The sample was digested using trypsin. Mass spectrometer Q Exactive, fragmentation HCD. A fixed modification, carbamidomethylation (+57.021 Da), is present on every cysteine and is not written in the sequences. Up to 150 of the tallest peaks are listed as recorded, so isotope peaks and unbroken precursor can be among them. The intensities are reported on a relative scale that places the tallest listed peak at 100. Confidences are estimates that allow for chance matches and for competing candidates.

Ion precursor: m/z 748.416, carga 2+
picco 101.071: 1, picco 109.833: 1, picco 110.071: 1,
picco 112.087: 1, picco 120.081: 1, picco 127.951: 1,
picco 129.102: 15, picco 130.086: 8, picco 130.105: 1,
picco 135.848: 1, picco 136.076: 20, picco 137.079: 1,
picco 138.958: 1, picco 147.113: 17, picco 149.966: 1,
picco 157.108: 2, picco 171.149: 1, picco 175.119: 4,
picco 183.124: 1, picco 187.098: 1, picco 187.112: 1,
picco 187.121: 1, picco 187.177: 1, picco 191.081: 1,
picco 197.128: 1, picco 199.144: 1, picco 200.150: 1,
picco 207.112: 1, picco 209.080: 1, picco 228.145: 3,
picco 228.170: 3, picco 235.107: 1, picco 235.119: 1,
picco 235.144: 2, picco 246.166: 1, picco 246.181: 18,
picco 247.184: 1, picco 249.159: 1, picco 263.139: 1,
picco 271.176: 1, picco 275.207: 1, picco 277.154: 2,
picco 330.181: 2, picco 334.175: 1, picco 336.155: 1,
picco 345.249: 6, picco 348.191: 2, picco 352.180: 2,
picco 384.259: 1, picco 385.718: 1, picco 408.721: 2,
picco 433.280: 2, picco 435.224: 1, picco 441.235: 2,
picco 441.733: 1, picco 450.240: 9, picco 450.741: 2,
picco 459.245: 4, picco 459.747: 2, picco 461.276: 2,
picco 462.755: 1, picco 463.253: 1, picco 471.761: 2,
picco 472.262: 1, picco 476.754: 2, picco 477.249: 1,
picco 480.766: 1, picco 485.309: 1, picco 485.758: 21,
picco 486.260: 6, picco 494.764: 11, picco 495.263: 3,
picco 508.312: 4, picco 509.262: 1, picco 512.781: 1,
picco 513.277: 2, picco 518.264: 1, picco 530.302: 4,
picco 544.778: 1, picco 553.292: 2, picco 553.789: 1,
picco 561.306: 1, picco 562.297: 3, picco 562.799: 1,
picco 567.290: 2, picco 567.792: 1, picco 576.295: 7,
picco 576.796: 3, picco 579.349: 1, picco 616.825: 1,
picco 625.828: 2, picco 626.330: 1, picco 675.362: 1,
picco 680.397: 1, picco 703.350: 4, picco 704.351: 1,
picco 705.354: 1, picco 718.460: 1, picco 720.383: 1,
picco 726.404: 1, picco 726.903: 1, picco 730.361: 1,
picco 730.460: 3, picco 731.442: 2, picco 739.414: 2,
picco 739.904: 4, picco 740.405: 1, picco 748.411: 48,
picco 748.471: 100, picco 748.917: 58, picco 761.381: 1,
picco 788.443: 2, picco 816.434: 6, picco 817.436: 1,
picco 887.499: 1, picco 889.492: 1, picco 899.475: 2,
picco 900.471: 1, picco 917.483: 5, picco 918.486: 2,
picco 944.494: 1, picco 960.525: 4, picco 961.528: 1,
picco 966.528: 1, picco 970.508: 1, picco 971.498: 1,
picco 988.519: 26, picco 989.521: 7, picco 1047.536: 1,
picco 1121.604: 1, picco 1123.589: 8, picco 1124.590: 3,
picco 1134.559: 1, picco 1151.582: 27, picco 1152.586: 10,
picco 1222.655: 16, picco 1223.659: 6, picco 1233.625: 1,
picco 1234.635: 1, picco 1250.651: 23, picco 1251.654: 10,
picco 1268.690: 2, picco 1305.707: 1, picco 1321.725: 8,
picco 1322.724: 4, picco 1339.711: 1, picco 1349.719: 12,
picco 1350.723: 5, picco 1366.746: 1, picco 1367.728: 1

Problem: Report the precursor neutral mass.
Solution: Taking the proton mass 1.00728 off the m/z and then multiplying by 2 gives 1494.817 Da.

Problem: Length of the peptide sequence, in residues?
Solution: 13 amino acid residues.

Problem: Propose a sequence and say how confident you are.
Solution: RAPSTW[Trp->Kynurenin]LTAYVVK (probable, 90%)

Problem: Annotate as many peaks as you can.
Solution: prec++ iso1 (748.917), prec++ (748.411), b10 (1151.582), b9 (988.519), b11 (1250.651), b9-H2O++ (485.758), Imm-Y (136.076), y2 (246.181), y1 (147.113), a11 (1222.655), y1-H2O (129.102), b12 (1349.719), b9++ (494.764), b11 iso1 (1251.654), b10 iso1 (1152.586), b8-H2O++ (450.240), y1-NH3 (130.086), a12 (1321.725), a10 (1123.589), b10++ (576.295), b9 iso1 (989.521), a11 iso1 (1223.659), b9-H2O++ iso1 (486.260), b7 (816.434), y3 (345.249), b12 iso1 (1350.723), b8 (917.483), prec-NH3++ (739.904), y4 (508.312), a9 (960.525), b6 (703.350), b8++ (459.245), a12 iso1 (1322.724), b9++ iso1 (495.263), y2-H2O (228.170), b2 (228.145), b10++ iso1 (576.796), a10 iso1 (1124.590), b10-H2O++ (567.290), b8-H2O++ iso1 (450.741), b8 iso1 (918.486), a7 (788.443), b7++ (408.721), b11++ (625.828), b5 (513.277), prec-H2O++ (739.414), b8-H2O (899.475), b8++ iso1 (459.747), internal YV-CO (235.144), b6++ (352.180), y11 (1268.690), y5 (579.349), prec-NH3++ iso1 (740.405), internal YV (263.139), b10-H2O++ iso1 (567.792), y6 (680.397), internal VV-CO (171.149), b10-NH3 (1134.559), b11++ iso1 (626.330), internal AY (235.107), y2 iso1 (247.184), internal AY-CO (207.112), internal TAY (336.155), b7 iso1 (817.436), b6 iso1 (704.351), internal AYV (334.175), b9-NH3 (971.498), Imm-Y iso1 (137.079), b11-NH3 (1233.625), b8-H2O iso1 (900.471), a9 iso1 (961.528), b6 iso2 (705.354), b11-H2O++ (616.825), b9-H2O (970.508), y1-H2O iso1 (130.105), a2 (200.150), internal VV (199.144), b12++ (675.362), b11-NH3 iso1 (1234.635), y8-NH3 (966.528), a8 (889.492), internal TAYV (435.224), Imm-R-NH3 (112.087)

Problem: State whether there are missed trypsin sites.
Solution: missed=1; after R1.

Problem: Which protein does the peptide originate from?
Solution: Complement C3 (C3, P01024), residues 1072 to 1084.